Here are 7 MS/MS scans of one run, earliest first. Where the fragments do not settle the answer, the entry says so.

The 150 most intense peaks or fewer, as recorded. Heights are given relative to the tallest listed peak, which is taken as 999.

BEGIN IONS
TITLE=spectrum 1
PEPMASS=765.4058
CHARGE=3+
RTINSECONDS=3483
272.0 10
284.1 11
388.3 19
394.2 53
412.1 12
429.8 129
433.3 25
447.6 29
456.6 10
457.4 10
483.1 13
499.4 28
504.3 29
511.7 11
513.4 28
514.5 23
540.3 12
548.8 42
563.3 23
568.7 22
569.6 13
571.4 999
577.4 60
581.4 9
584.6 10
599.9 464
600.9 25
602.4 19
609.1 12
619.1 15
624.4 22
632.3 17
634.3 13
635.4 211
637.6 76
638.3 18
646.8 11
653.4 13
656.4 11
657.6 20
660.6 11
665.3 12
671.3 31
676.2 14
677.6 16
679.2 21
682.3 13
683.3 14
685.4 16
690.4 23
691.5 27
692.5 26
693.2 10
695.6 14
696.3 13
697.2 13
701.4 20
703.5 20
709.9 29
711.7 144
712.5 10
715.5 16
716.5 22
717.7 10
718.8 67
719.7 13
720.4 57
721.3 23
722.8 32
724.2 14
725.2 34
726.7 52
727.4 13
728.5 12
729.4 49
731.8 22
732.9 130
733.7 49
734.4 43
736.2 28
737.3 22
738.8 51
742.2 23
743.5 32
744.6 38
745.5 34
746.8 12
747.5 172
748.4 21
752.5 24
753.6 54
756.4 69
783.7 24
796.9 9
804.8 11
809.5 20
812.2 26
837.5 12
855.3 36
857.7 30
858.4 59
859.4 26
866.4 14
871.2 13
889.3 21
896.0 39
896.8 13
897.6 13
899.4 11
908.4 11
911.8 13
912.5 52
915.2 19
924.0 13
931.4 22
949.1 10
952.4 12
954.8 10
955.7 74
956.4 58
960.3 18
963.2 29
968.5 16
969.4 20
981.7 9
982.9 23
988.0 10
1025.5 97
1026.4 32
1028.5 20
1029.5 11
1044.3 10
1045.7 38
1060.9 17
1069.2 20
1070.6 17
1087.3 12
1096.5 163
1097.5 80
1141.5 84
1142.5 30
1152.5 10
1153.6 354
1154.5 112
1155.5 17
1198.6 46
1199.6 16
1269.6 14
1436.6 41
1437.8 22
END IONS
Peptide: (tmt)-TGP(ox)P(ox)GPSGIAGP(ox)P(ox)GP(ox)P(ox)GAAGK(tmt) - 50%; or (tmt)-TGPP(ox)GP(ox)SGIAGP(ox)P(ox)GP(ox)P(ox)GAAGK(tmt) - 20%; or something else - 30%
Assignments for the first candidate: y10(2+) (571.4), y11(2+) (599.9), b11 (1153.6), y12(2+) (635.4), b10 (1096.5), y7(2+) (429.8), b11+i (1154.5), b9 (1025.5), y10 (1141.5), b10+i (1097.5), b14(2+) (718.8), b11(2+) (577.4), y7 (858.4), y14(2+) (720.4), b8 (912.5), y11 (1198.6), b10(2+) (548.8), b14 (1436.6), b18(2+) (896.0), b7 (855.3), b9+i (1026.4), b5 (671.3), y10+i (1142.5), y3 (504.3), y7+i (859.4), y2 (433.3), b13(2+) (690.4), b19(2+) (931.4), b14+i (1437.8), y11+i (1199.6)

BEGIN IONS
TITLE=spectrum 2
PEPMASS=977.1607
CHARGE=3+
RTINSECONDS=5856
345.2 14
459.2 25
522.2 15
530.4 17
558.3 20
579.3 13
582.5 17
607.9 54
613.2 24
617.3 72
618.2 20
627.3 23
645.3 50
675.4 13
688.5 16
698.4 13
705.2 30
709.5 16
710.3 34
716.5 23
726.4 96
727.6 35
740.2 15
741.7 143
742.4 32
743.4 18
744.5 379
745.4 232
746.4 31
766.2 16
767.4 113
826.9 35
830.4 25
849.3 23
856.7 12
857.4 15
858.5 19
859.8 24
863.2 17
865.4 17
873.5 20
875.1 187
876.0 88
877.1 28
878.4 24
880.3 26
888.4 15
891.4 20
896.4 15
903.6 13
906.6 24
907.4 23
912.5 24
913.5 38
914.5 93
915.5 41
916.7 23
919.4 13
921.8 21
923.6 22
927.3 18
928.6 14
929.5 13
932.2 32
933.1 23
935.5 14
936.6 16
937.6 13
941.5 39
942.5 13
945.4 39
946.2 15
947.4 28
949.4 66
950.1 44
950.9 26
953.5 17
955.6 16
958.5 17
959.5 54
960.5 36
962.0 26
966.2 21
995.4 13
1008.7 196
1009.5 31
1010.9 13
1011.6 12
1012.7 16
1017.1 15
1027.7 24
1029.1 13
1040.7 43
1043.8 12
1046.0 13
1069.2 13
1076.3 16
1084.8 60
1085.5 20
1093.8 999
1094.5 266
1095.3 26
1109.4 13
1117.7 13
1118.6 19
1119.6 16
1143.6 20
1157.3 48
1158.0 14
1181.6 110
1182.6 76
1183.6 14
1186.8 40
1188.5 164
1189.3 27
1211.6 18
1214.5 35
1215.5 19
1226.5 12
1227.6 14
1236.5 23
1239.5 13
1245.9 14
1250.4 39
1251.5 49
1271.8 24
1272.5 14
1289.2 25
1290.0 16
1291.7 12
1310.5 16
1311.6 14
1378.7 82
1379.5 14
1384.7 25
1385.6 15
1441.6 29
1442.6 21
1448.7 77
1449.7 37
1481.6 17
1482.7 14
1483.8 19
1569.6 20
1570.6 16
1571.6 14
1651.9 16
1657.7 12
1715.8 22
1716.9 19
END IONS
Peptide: (tmt)-QTVSVP(ox)GPP(ox)GPP(ox)GPP(ox)GPP(ox)GAMGASAGQVR - 60%; or (tmt)-QTVSVP(ox)GPP(ox)GPP(ox)GPP(ox)GP(ox)PGAMGASAGQVR - 5%; or something else - 35%
Assignments for the first candidate: y24(2+) (1093.8), b5 (744.5), y8 (745.4), y22(2+) (1008.7), y19(2+) (875.1), y16(2+) (741.7), b10 (1181.6), b5-H2O (726.4), b7 (914.5), b13 (1448.7), b10+i (1182.6), y6 (617.3), b4 (645.3), b7+i (915.5), b13+i (1449.7), b5-H2O+i (727.6), y13 (1214.5), y8+i (746.4), y10 (947.4), y15 (1384.7), b16 (1715.8), y6+i (618.2), y13+i (1215.5), b16+i (1716.9), y15+i (1385.6)

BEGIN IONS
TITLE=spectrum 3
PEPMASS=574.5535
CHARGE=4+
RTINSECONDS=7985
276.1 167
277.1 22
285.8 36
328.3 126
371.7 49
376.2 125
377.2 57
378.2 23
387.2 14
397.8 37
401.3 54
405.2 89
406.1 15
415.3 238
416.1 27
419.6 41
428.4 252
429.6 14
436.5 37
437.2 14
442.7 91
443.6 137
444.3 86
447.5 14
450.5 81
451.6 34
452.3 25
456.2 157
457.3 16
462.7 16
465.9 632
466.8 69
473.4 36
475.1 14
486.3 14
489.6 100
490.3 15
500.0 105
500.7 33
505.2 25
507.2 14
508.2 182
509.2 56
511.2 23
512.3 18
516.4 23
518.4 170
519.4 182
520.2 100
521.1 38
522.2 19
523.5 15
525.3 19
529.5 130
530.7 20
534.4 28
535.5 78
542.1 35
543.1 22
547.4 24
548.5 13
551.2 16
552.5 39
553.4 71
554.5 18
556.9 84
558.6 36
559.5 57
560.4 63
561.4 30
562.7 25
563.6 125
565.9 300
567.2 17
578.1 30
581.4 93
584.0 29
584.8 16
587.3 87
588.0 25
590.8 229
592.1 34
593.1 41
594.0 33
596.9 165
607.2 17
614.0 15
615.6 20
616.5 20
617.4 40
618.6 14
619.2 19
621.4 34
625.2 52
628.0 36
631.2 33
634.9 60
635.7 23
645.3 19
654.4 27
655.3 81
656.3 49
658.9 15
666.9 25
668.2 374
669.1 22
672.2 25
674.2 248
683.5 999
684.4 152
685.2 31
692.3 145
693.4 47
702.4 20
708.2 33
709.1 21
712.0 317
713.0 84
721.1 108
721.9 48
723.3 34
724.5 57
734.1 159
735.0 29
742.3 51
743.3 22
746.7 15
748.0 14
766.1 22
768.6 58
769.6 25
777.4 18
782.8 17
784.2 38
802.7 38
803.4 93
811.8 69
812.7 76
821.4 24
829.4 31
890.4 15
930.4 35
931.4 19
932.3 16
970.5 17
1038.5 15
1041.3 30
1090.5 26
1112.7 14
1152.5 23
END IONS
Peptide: (tmt)-YDIAHTPGVAADLSHIETR - 99%
Specificity: one end was not made by the enzyme
Assignments: y13(2+) (683.5), b6(2+) (465.9), b17-H2O(3+) (668.2), b12-H2O(2+) (712.0), y7(2+) (428.4), b5(2+) (415.3), b2 (508.2), y4 (518.4), y2 (276.1), y17(3+) (596.9), y14(2+) (734.1), y13(3+) (456.2), b4 (692.3), y5(2+) (328.3), b12(2+) (721.1), y14(3+) (489.6), y3 (405.2), y10(2+) (556.9), y5 (655.3), b2+i (509.2), y6 (742.3), b4+i (693.4), b6 (930.4), b3 (621.4), b5 (829.4), y6+i (743.3), b6+i (931.4), y3+i (406.1)

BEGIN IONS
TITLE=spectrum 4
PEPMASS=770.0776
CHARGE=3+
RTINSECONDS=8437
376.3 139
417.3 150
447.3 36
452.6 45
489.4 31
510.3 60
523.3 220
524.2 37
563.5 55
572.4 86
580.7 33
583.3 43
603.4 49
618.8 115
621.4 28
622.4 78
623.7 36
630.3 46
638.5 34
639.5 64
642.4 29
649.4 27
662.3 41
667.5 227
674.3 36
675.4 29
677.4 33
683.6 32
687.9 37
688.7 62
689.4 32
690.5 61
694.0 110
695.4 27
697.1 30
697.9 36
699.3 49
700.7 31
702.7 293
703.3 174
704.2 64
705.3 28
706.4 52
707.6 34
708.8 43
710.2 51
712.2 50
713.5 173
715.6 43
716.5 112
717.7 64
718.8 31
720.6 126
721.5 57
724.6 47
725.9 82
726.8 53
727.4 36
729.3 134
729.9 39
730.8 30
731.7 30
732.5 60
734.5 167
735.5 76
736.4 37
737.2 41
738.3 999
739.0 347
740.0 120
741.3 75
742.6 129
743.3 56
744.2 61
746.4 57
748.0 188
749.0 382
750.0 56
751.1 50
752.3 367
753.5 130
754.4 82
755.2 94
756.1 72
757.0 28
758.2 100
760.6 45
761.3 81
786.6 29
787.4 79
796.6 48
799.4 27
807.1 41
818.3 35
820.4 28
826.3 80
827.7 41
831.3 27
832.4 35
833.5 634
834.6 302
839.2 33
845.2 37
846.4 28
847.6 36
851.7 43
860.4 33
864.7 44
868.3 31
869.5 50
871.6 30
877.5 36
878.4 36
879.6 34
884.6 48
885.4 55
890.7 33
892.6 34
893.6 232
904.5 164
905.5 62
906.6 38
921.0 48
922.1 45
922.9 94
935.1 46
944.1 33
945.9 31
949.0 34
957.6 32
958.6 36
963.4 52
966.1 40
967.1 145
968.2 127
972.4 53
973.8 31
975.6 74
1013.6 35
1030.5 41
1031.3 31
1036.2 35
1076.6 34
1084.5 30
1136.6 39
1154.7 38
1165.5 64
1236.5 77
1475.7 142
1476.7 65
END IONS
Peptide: (tmt)-HNVM(ox)VSTEW(kyn)AAPNVFK(tmt) - 80%; or (tmt)-H(ox)NVMVSTEW(kyn)AAPNVFK(tmt) - 10%
Assignments for the first candidate: b11(2+) (738.3), y5 (833.5), y5+i (834.6), b10(2+) (702.7), b14(2+) (893.6), b9(2+) (667.5), y2 (523.3), y6 (904.5), y5(2+) (417.3), b15(2+) (967.1), b11 (1475.7), y1 (376.3), b11-H2O(2+) (729.3), b10-H2O(2+) (694.0), b8(2+) (572.4), b5 (826.3), y3 (622.4), y7 (975.6), b11+i (1476.7), y6+i (905.5), y2+i (524.2)

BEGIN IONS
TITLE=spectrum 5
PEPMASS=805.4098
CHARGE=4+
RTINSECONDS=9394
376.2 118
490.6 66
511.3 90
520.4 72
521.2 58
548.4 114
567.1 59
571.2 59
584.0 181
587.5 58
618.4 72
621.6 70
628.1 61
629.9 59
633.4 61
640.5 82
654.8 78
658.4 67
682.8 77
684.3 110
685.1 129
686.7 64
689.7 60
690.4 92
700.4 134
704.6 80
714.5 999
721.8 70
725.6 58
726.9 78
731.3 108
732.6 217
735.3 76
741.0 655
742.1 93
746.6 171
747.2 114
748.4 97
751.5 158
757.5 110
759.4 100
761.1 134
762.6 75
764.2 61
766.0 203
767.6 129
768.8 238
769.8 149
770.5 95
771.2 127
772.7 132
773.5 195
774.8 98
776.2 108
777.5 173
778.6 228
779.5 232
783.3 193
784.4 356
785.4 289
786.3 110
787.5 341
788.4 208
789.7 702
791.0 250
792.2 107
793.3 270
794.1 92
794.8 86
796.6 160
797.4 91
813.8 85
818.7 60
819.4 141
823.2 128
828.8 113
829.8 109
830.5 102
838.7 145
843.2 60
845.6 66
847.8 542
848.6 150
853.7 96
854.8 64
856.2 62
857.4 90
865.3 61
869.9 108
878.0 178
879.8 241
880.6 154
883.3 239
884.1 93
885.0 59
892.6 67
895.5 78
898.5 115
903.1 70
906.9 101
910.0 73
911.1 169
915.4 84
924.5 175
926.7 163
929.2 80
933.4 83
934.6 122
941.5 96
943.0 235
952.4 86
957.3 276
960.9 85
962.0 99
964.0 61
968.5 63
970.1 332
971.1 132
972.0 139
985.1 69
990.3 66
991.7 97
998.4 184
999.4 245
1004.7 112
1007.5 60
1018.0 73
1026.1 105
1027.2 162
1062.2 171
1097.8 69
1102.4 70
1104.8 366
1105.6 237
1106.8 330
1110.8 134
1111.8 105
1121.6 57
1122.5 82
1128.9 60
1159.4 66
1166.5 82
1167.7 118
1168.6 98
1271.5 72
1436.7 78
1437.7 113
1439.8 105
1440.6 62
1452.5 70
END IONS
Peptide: (tmt)-YM(ox)MIVDPAISSAGPAGSYRPYDEGLRR at M+1 - 45%; or (tmt)-YMM(ox)IVDPAISSAGPAGSYRPYDEGLRR at M+1 - 25%; or something else - 30%
Assignments for the first candidate: y21(3+) (741.0), y15(2+) (847.8), b4 (784.4), y18(2+) (970.1), b19(2+) (1106.8), y16(2+) or b5 (883.3), b6 (998.4), y20(2+) (1062.2), y17(2+) (926.7), y21(2+) (1110.8), y13(2+) (770.5), b8 (1166.5)

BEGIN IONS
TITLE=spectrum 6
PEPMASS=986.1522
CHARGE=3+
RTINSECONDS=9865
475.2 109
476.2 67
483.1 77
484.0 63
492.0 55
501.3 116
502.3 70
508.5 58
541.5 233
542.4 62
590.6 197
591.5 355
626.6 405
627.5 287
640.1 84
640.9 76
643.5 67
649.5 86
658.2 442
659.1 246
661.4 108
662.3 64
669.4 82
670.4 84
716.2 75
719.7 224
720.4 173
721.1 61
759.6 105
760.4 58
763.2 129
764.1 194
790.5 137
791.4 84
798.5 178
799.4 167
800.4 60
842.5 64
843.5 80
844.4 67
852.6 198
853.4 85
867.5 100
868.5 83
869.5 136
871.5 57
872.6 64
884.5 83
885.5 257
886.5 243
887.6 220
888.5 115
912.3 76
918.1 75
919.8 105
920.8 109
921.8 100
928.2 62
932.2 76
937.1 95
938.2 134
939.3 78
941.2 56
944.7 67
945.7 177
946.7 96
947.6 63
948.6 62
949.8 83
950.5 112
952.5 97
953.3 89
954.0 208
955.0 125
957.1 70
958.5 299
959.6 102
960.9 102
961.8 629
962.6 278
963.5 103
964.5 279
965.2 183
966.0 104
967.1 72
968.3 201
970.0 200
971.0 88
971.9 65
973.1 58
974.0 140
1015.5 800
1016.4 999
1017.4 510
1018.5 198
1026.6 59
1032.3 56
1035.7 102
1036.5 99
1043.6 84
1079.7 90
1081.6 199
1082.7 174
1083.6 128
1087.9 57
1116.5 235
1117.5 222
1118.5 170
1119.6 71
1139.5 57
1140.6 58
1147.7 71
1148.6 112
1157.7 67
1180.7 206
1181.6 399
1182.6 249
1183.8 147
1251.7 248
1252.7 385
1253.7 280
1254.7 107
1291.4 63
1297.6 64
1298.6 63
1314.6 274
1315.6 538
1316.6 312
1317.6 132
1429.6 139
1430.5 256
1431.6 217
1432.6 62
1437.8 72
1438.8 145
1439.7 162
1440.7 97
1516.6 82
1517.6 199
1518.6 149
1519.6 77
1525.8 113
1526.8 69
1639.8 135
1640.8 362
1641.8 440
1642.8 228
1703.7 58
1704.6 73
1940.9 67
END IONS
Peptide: (tmt)-ALSPAESPVVAWSDPTTPQEADGQDR at M+3 - 90%
Assignments: y9 (1015.5), y12(2+) (658.2), b11(2+) (626.6), b8-H2O (964.5), y12 (1314.6), b7 (885.5), b11 (1251.7), y10 (1116.5), b10 (1180.7), b17(2+) (970.0), b9 (1081.6), b6 (798.5), y13 (1429.6), y7 (790.5), b14 (1639.8), b13(2+) (763.2), b3 (501.3), y4 (475.2), y6 (661.4), b16(2+) (919.8), b7-H2O (867.5), y17(2+) (937.1), y7+i (791.4), b5 (669.4), y14 (1516.6), b12 (1437.8), y12-NH3 (1297.6), y12-NH3+i (1298.6), y9(2+) (508.5)

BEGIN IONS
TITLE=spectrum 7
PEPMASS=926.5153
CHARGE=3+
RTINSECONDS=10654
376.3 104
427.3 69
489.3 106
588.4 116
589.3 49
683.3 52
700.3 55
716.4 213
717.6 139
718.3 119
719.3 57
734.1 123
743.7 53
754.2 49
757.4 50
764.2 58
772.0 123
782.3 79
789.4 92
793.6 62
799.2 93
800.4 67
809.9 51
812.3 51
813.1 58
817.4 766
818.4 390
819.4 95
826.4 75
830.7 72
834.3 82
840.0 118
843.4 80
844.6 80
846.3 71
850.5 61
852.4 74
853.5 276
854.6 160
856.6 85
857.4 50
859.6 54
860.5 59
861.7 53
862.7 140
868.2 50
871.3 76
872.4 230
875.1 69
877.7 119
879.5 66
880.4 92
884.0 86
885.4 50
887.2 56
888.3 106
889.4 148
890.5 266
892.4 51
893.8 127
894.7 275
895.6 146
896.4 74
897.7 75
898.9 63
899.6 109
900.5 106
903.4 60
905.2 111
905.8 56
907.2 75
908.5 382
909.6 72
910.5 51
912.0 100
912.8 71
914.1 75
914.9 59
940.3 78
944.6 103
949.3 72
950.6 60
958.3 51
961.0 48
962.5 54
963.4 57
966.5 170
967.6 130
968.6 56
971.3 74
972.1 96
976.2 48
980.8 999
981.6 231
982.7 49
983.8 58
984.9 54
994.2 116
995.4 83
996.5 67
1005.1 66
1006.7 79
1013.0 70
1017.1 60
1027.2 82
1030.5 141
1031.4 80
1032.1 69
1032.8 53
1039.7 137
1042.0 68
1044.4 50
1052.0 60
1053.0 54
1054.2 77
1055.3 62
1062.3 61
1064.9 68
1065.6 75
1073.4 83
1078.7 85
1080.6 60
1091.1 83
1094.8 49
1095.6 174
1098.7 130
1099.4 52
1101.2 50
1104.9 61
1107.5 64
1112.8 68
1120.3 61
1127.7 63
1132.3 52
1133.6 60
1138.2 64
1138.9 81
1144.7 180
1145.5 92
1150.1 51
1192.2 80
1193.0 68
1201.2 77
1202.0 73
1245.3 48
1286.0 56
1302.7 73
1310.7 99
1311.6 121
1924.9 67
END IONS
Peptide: (tmt)-LC(cam)QSVPPSPDC(cam)QLVLHQVLK(tmt) at M+1 - 95%
Assignments: y15(2+) (980.8), b5 (817.4), b5+i (818.4), y5 (853.5), y4 (716.4), b18(2+) (1144.7), y6 (966.5), y5+i (854.6), y16(2+) (1030.5), y6+i (967.6), b8 (1098.7), y10(2+) (734.1), y12(2+) (840.0), y3 (588.4), y2 (489.3), y1 (376.3), b10 (1310.7), a5 (789.4), y13(2+) (884.0), b13(2+) (856.6), y17(2+) (1073.4), b19-H2O(2+) (1192.2), b19(2+) (1201.2), y7 (1065.6), b8-H2O (1080.6), b4-H2O (700.3), b15(2+) (962.5), y3+i (589.3)

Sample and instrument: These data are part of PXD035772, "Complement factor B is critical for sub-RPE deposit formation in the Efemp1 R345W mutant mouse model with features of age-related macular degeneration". organism=Mus musculus. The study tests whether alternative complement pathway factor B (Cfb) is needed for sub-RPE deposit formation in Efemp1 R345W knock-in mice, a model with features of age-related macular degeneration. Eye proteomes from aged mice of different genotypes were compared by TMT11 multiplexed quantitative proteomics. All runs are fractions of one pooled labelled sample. Proteolysis was carried out with trypsin. The mass spectrometer used was Orbitrap Fusion Lumos, with CID as the fragmentation method. Fragment masses are of low resolution, good to about 0.5 m/z.